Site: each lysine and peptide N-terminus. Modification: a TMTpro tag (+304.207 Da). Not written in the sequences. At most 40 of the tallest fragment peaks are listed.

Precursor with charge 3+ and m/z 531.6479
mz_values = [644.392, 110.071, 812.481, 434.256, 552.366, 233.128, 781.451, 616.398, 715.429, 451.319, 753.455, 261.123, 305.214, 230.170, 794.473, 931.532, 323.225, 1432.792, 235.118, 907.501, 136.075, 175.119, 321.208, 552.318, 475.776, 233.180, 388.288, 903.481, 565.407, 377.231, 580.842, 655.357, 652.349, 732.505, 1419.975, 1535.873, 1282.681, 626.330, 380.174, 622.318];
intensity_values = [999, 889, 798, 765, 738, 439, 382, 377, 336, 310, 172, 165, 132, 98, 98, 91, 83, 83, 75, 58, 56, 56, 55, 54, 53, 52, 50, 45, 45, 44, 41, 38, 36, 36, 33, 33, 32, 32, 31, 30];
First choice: EPIHPYTK, probability 0.99
PTMs: only the fixed ones; Explained intensity: 86%; Bonds covered: 6 of 7; Protein match: Titin (Ttn, A2ASS6); Residues: 18852-18859; Organism: Mus musculus; Measured neutral mass: 1591.922 Da; Residues whose order the peaks leave open: P2-I3
Fragment ions: 110.071 (imm(H)) | 136.075 (imm(Y)) | 233.128 (internal PY-CO) | 235.118 (internal HP) | 261.123 (internal PY) | 305.214 (whole tag) | 434.256 (b1) | 451.319 (y1) | 552.366 (y2) | 616.398 (a3) | 644.392 (b3) | 715.429 (y3) | 753.455 (a4) | 781.451 (b4) | 794.473 (y4-H2O) | 812.481 (y4) | 931.532 (y5-H2O)

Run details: Source species: Mus musculus. Conditions of this sample: strain: C57BL/6J; genotype: wild type; mixed in run: ages 6, 15, 24 and 30 months. The peptides result from digestion with trypsin. Note that the instrument was Orbitrap Fusion Lumos.